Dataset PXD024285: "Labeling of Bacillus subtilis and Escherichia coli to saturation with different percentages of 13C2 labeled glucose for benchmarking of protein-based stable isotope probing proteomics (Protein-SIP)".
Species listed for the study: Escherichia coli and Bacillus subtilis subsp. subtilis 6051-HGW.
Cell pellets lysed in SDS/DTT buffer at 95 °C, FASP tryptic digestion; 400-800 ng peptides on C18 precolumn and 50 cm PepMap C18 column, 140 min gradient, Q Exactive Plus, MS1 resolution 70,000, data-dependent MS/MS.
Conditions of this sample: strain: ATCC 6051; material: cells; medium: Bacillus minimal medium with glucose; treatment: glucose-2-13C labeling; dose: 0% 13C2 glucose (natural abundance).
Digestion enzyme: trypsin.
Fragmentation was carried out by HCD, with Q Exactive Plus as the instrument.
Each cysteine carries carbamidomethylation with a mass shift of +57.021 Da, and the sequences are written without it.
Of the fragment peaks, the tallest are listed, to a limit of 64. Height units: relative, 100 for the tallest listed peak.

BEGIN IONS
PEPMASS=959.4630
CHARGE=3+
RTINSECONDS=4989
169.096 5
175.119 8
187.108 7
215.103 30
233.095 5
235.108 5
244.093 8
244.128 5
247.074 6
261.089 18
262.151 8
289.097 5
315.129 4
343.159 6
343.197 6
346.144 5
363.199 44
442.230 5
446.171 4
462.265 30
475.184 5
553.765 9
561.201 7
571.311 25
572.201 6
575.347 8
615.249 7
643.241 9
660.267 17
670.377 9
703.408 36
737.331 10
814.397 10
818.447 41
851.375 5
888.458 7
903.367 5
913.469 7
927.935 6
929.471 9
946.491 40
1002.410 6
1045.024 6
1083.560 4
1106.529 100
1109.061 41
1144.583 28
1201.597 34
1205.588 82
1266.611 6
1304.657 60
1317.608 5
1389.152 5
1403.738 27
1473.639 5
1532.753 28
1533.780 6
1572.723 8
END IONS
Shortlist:
#1 VDMENAGADVVDKEVVVCQDQLVTSR - 0.99
Mods: only the fixed ones
Elemental formula: C118H198N34O45S2
Monoisotopic mass: 2875.3692 Da
Error: -0.7 ppm
Bonds covered: 23 of 25
Protein's organism: Bacillus subtilis
Order not shown by the fragments: G7-A8, D12-K13
Fragment ions: 1106.53 (y(9)) | 1205.59 (y(10)) | 1304.66 (y(11)) | 363.20 (y(3)) | 818.45 (y(7)) | 1109.06 (y(20)^2) | 946.49 (y(8)) | 703.41 (y(6)) | 1201.60 (y(22)^2) | 215.10 (b(2)) | 462.27 (y(4)) | 1144.58 (y(21)^2) | 1532.75 (y(13)) | 1403.74 (y(12)) | 261.09 (ME internal) | 660.27 (b(6)) | 737.33 (b(14)^2) | 643.24 (b(6)-17) | 929.47 (y(8)-17) | 553.77 (y(9)^2) | 262.15 (y(2)) | 175.12 (y(1)) | 244.09 (EN internal) | 575.35 (y(5)) | 1572.72 (b(15)) | 888.46 (y(15)^2) | 187.11 (a(2)) | 343.20 (y(6)-18^2) | 572.20 (b(5)-17) | 1002.41 (b(10)) | 343.16 (GADV internal) | 247.07 (DM internal) | 1045.02 (y(18)^2) | 1473.64 (b(14)) | 1389.15 (y(25)^2) | 475.18 (b(4)) | 346.14 (b(3)) | 903.37 (b(9)) | 289.10 (CQ internal) | 233.10 (ME-28 internal) | 244.13 (DK internal) | 315.13 (ENA internal) | 446.17 (MENA internal)